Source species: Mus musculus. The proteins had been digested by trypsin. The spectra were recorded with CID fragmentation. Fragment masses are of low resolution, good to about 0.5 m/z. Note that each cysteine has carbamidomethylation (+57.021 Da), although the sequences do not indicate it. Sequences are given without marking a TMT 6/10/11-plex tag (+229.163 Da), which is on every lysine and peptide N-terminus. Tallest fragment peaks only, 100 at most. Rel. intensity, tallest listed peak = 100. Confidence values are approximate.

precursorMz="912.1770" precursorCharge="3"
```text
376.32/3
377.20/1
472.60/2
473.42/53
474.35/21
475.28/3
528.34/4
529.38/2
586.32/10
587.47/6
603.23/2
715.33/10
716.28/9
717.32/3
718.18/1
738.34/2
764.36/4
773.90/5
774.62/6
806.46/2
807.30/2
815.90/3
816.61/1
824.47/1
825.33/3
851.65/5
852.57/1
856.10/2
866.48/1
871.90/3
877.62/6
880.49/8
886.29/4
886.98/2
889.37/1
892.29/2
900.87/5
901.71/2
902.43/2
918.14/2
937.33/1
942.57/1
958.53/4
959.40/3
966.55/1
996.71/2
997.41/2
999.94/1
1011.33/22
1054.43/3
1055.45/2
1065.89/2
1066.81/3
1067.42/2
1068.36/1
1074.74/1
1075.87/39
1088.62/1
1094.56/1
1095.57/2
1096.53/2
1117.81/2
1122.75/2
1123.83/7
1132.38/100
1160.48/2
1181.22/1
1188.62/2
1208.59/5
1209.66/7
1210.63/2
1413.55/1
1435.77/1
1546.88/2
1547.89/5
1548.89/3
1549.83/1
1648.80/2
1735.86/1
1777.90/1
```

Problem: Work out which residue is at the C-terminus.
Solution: Lysine, written K.

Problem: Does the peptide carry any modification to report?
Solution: None to report.

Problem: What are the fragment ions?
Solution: 376.32 y1+, 473.42 y2+, 586.32 y3+, 958.53 y6+, 528.34 b3+, 851.65 b6+, 1208.59 b9+, 1546.88 b12+, 773.90 b12++, 715.33 y4+ or y10++, 474.35 y2+ isotope, 852.57 b6+ isotope, 959.40 y6+ isotope

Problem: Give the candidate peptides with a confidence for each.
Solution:
1. LGQPLLNENPQLTEGWEIPK | almost certain

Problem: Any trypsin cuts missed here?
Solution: Zero missed sites.